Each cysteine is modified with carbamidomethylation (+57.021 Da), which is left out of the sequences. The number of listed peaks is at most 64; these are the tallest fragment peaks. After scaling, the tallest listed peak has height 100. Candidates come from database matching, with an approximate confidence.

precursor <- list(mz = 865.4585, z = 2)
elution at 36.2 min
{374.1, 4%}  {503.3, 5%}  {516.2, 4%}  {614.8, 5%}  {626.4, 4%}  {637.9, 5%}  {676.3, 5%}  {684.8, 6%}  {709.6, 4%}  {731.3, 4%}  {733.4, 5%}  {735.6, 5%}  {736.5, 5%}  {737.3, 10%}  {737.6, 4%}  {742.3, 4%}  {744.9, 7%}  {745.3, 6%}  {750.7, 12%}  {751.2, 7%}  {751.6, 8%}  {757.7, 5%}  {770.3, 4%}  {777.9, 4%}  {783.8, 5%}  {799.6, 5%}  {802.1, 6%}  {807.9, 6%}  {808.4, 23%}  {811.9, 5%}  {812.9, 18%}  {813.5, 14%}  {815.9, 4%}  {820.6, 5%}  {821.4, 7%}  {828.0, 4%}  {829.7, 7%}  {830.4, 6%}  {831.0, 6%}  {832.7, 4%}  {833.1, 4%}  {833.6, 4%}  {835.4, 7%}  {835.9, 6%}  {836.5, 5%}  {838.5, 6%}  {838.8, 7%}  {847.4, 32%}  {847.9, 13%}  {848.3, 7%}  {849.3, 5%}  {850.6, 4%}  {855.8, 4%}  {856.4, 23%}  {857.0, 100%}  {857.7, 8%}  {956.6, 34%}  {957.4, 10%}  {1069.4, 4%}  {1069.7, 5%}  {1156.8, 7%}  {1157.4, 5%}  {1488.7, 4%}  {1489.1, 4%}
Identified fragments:
  374.1 y3
  503.3 b5
  744.9 y14 2+
  856.4 precursor-H2O 2+
  956.6 y8
  1069.7 y9
  1488.7 y14
Peptide call: QLSSSASLPLKEDQAR [probable, 90%]
Chemical formula: C72H124N22O27 | Calculated mass: 1728.9006 Da | Intensity explained: 15% | Cleavages seen: 5 of 15 | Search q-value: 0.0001 | Observed mass: 1728.902 Da | Order taken from the database: Q1-L2, A6-S7, P9-D13, Q14-R16

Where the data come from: Sample: Arabidopsis thaliana. The sample: strain: Col-0; material: seedlings; time: 12 days growth; extract: Strep-Tactin affinity purification of TST-AGO1 complexes. The proteins were cleaved with trypsin. Spectra were recorded on Orbitrap Fusion using CID fragmentation. The fragment scans are low resolution (about ±0.5 m/z).